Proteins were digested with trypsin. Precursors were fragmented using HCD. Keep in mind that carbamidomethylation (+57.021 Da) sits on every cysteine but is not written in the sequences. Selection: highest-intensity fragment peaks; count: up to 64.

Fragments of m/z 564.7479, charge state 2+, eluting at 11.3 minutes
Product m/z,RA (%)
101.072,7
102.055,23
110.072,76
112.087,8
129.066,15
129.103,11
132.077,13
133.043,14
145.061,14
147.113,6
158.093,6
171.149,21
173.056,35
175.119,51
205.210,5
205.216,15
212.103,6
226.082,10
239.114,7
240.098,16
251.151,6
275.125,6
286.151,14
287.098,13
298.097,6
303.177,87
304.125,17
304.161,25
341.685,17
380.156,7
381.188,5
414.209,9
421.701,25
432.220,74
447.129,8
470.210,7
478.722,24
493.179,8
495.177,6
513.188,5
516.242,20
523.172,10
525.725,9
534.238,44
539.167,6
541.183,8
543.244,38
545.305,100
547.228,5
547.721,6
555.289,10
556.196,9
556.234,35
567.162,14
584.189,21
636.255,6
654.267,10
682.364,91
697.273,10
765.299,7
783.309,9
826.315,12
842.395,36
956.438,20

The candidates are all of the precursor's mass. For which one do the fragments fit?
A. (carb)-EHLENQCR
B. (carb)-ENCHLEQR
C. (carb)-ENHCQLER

Candidate B: (carb)-ENCHLEQR.

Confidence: 0.99
Fragment annotation: 545.305: y4, 682.364: y5, 303.177: y2, 110.072: immonium H, 432.220: y3, 175.119: y1, 842.395: y6, 173.056: b1, 556.234: p-NH3++, 421.701: y6++, 478.722: y7++, 102.055: immonium E, 584.189: b4, 956.438: y7, 341.685: y5++, 145.061: a1, 286.151: y2-NH3, 567.162: b4-NH3, 133.043: immonium C(cam), 287.098: b2, 826.315: b6, 697.273: b5, 414.209: y3-H2O, 556.196: a4, 447.129: b3, 112.087: immonium R-NH3, 470.210: y7-NH3++, 101.072: immonium Q, 158.093: y1-NH3, 251.151: internal HL, 298.097: internal CH